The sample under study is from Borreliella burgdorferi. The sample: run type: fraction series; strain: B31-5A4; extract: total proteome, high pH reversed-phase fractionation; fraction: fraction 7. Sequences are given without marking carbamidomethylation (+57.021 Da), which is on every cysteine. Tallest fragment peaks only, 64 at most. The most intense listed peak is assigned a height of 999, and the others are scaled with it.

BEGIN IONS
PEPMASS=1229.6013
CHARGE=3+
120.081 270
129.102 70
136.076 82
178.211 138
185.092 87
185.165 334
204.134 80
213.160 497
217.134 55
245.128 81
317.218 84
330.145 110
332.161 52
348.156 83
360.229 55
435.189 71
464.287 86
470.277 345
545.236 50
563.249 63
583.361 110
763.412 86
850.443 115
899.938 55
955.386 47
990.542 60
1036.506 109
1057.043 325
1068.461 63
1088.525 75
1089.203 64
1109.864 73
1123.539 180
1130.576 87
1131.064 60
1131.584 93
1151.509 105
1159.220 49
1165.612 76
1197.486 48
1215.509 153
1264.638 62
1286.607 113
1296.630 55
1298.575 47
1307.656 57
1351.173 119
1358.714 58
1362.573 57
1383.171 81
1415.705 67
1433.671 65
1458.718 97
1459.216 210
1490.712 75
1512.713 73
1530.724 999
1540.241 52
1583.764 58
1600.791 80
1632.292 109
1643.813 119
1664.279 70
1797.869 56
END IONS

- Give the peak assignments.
  120.081 F immonium, 129.102 y1-H2O, 136.076 Y immonium, 185.092 PS internal, 185.165 a2, 204.134 y2, 213.160 b2, 217.134 FP-CO internal, 245.128 FP internal, 317.218 y3, 330.145 PSY-H2O internal, 332.161 FPS internal, 348.156 PSY internal, 360.229 b3, 435.189 PSYS internal, 464.287 y4, 470.277 PPFK internal, 563.249 PSYSQ internal, 583.361 PPFKI internal, 763.412 y7, 850.443 y8, 1036.506 y10, 1057.043 y19^2, 1109.864 y30^3, 1123.539 y11, 1286.607 y12, 1351.173 y25-CH4SO^2, 1383.171 y25^2, 1433.671 y13, 1458.718 y27-CH4SO^2, 1459.216 y27-CH4SO^2 M+1, 1490.712 y27^2, 1512.713 y14-H2O, 1530.724 y14, 1632.292 y30-CH4SO^2, 1643.813 y15, 1664.279 y30^2

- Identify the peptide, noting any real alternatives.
  - VLFPSYSQSSAM[Oxidation]IM[Oxidation]PPFKIPFYSGESGNQFLGK, 99%